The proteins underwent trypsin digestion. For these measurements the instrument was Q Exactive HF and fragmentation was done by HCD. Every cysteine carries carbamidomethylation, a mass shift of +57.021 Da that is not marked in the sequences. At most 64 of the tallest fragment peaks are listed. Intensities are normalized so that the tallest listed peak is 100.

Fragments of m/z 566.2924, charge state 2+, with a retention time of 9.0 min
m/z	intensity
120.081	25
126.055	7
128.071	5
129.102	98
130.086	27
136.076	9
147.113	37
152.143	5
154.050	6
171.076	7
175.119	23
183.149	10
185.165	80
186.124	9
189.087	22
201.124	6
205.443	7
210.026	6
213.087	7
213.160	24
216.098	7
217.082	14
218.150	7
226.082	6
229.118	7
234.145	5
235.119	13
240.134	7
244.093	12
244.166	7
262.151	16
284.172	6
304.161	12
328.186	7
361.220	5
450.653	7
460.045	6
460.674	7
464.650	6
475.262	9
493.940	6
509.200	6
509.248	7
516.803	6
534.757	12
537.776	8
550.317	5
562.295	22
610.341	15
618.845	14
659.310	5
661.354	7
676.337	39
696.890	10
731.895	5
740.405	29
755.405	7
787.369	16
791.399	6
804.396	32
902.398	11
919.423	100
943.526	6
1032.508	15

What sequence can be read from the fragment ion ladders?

Neutral precursor mass: 1130.570 Da, from m/z 566.2924 at charge 2+.

Start at 19.018 (water plus a proton) and follow the y series from the C-terminus:
y1 175.119: +156.101 = R
y2 262.151: +87.032 = S
y3 361.220: +99.069 = V
y4 475.262: +114.042 = N
y5 562.295: +87.033 = S
y6 676.337: +114.042 = N
y7 804.396: +128.059 = Q
y8 919.423: +115.027 = D
y9 1032.508: +113.085 = L/I
Intact peptide (MH+) less the final y ion: 99.07 = V

b series (read from the N-terminus; start 1.007, a proton):
b2 213.160: +212.153 = a gap that may be L/I + V (this step gives no order)
b3 328.186: +115.026 = D

The spectrum matches VLDQNSNVSR, whose calculated mass is 1130.568 Da. Telling L from I takes more than these masses.

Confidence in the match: 99%
Fragment matches: {"175.12": "y1", "185.17": "a2", "201.12": "int(LD-CO)", "213.16": "b2", "216.10": "int(DQ-CO)", "229.12": "int(LD)", "244.09": "int(DQ)", "262.15": "y2", "328.19": "b3", "361.22": "y3", "475.26": "y4", "562.30": "y5", "659.31": "y6-NH3", "676.34": "y6", "787.37": "y7-NH3", "804.40": "y7", "902.40": "y8-NH3", "919.42": "y8", "1032.51": "y9"}